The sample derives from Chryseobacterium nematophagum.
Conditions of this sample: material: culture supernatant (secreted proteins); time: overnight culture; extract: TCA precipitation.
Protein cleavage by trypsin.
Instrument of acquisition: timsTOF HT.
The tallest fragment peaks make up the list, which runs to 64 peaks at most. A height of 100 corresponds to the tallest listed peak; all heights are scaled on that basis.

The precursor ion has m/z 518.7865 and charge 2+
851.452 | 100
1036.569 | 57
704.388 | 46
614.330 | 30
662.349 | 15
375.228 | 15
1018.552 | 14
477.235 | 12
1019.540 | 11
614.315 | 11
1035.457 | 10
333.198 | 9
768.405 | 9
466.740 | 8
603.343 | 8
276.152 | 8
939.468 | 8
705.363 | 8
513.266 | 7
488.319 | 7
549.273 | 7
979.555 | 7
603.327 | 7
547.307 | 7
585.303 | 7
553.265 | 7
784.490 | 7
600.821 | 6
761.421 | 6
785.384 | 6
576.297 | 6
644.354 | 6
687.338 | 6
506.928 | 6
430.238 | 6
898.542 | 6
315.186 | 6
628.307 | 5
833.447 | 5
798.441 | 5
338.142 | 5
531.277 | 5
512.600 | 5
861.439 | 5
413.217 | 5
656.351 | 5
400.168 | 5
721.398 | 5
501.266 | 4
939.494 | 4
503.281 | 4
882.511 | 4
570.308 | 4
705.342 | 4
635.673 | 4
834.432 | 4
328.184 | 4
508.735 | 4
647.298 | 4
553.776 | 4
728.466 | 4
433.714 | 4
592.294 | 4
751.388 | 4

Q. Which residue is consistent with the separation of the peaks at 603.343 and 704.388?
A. The residue matching the gap of 101.045 is threonine (T), residue mass 101.048.

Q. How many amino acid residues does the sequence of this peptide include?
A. It has 9 residues.

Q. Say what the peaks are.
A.
276.15	y2
375.23	y3
488.32	y4
603.34	y5
704.39	y6
851.45	y7
979.56	y8
333.20	b3
549.27	b5
662.35	b6
761.42	b7
833.45	y7-H2O
834.43	y7-NH3
315.19	b3-H2O
644.35	b6-H2O
1036.57	prec
477.24	internal FTDL

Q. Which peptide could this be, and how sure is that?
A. GKFTDLVEK, 99%